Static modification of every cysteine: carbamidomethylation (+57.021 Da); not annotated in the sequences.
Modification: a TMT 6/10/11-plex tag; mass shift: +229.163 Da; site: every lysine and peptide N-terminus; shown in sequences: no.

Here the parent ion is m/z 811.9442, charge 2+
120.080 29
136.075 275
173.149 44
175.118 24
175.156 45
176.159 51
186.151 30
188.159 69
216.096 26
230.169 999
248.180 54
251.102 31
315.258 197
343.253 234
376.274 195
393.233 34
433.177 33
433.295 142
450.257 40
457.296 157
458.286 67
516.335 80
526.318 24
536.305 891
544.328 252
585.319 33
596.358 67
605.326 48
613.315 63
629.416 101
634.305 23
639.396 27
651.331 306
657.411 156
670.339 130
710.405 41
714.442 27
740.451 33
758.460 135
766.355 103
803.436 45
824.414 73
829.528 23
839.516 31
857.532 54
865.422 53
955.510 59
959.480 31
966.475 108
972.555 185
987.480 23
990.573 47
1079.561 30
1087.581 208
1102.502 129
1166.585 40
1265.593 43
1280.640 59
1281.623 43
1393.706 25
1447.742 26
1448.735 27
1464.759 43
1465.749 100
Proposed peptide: INSITVDN[Deamidated]CK
Est. probability: 99%
PTMs: deamidation on N8 | Formula: C63[13C]8H121N15[15N]2O23S | Calculated monoisotopic mass: 1621.8751 Da | Precursor error: -0.8 ppm | Bonds covered: 9 of 9 | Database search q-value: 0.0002 | Protein match: Adenylyl cyclase-associated protein 1 (CAP1, Q01518) | Precursor neutral mass: 1621.874 Da
Peak labels:
  230.169 tag ion
  315.258 a(1)
  343.253 b(1)
  376.274 y(1)
  457.296 b(2)
  516.335 a(3)
  526.318 b(3)-H2O
  536.305 y(2)
  544.328 b(3)
  629.416 a(4)
  634.305 y(3)-NH3
  639.396 b(4)-H2O
  651.331 y(3)
  657.411 b(4)
  740.451 b(5)-H2O
  758.460 b(5)
  766.355 y(4)
  803.436 prec-NH3++
  829.528 a(6)
  839.516 b(6)-H2O
  857.532 b(6)
  865.422 y(5)
  966.475 y(6)
  972.555 b(7)
  1079.561 y(7)
  1087.581 b(8)
  1166.585 y(8)
  1280.640 y(9)

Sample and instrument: The specimen is from Homo sapiens. Sample details: strain: SaOS-2; material: osteosarcoma cells; tmt mix: MST4 overexpression and empty vector control, three replicates each. Proteins were cut into peptides with trypsin. Fragmentation: HCD; instrument: Orbitrap Fusion.